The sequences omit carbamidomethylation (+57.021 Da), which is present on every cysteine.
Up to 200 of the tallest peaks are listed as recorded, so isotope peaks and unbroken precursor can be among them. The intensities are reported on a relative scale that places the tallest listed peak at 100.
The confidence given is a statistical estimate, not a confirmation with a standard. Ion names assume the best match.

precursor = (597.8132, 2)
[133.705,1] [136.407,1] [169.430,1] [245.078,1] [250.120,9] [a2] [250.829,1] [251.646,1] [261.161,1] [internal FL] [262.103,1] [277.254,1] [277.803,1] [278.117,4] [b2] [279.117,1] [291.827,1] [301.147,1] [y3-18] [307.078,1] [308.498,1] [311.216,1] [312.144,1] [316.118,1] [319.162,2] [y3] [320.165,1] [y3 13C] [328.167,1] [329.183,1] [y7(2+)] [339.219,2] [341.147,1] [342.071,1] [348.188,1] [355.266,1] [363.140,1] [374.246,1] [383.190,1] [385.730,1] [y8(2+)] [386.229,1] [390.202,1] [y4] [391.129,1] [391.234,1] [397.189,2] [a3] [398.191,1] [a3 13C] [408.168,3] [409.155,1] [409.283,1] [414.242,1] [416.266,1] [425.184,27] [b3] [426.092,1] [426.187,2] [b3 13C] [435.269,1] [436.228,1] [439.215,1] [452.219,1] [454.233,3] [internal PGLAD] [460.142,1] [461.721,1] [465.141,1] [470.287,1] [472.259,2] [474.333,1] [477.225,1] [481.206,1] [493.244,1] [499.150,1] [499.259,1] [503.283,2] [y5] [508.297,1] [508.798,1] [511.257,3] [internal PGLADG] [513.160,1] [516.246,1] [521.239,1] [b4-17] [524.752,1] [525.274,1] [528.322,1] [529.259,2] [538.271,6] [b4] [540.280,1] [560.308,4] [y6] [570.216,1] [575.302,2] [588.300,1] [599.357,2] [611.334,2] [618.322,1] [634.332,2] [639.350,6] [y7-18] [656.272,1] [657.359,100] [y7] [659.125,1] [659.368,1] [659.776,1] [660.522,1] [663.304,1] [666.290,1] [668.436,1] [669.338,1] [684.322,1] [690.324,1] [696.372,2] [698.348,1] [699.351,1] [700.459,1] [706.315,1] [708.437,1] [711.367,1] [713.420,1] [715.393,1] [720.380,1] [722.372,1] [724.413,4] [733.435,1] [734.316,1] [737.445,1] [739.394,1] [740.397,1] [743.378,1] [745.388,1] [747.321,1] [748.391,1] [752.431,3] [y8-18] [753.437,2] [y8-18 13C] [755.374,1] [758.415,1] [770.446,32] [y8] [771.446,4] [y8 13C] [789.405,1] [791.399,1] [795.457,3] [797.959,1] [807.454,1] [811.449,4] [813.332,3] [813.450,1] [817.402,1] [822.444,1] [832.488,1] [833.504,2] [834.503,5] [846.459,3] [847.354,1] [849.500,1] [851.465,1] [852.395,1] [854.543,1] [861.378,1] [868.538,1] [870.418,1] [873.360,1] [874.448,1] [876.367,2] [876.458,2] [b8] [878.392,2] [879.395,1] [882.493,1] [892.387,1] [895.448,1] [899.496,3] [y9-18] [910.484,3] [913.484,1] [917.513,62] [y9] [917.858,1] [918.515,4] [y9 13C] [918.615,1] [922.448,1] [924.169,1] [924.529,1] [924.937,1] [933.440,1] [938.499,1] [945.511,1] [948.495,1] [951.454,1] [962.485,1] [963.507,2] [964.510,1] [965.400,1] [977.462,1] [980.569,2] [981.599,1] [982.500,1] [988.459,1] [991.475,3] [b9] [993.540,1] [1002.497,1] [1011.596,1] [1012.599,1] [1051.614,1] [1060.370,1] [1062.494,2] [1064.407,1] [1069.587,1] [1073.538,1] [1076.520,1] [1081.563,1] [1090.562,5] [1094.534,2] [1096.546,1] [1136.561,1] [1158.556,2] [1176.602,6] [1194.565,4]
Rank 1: NYFLPGLADGK - secure
Formula: C56H83N13O16; Precursor error: +3.2 ppm; Explained intensity: 63%; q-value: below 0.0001; Measured neutral mass: 1193.612 Da; Residues the ladder does not order: N1-Y2, G10-K11

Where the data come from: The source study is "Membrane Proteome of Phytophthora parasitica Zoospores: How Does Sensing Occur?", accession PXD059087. Species of origin: Phytophthora nicotianae. Experimental condition: material: zoospore flagella membrane fraction; time: zoospore stage; medium: V8 liquid medium, then 2% water agar for 7 days, zoospores released in water; extract: membrane-enriched (Mem-PER), SDS-PAGE gel band in-gel tryptic digest. The proteins were cleaved with trypsin. Instrument of acquisition: timsTOF Pro.